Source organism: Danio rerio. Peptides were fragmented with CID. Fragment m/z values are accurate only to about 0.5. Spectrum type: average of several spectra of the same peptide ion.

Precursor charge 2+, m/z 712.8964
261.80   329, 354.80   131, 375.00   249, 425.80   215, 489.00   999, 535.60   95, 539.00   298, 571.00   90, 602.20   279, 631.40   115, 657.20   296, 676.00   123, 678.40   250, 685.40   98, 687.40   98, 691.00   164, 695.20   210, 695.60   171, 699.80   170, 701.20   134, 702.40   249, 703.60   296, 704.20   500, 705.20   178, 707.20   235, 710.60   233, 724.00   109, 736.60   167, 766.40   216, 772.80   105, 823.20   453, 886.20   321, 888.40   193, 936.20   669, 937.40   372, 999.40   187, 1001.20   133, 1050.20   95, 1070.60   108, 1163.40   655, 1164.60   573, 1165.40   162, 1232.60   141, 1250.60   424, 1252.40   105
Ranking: {"Q(pyro)TAAALGQVINISR": 0.99}
Mods: cyclisation to pyroglutamate on Q1; Theoretical neutral mass: 1423.7783 Da; Matched intensity: 64%; Bonds covered: 11 of 13; Order not fixed by the main ion series: T2-A3, G7-Q8
Interpreted peaks: 261.80 y2, 354.80 b4, 375.00 y3, 425.80 b5, 489.00 y4, 535.60 y10++, 539.00 b6, 571.00 y11++, 602.20 y5, 657.20 y13++, 701.20 y6, 703.60 prec-H2O++, 707.20 b8-NH3, 724.00 b8, 823.20 b9, 886.20 y8, 936.20 b10, 999.40 y9, 1050.20 b11, 1070.60 y10, 1163.40 b12, 1164.60 b12 isotope, 1250.60 b13